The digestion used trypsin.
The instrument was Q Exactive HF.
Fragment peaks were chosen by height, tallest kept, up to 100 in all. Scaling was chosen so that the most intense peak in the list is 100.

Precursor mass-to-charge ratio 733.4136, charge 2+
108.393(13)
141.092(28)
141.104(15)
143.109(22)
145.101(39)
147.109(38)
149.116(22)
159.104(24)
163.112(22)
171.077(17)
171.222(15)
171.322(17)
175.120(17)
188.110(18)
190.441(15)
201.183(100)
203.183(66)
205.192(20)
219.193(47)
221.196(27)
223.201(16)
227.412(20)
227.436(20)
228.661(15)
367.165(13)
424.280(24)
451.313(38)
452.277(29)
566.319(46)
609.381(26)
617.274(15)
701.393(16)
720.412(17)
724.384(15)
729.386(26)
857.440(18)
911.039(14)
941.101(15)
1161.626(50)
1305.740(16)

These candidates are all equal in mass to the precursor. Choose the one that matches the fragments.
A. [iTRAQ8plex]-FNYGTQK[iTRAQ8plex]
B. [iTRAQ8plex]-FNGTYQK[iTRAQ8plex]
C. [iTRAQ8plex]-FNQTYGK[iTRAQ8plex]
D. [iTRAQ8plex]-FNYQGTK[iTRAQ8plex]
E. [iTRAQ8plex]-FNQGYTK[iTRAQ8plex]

D, that is, [iTRAQ8plex]-FNYQGTK[iTRAQ8plex].

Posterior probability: 0.90
Fragment ions:
y1	451.313
y3	609.381
b1	452.277
b2	566.319
b3	729.386
b4	857.440
y4-17	720.412
a1	424.280
a3	701.393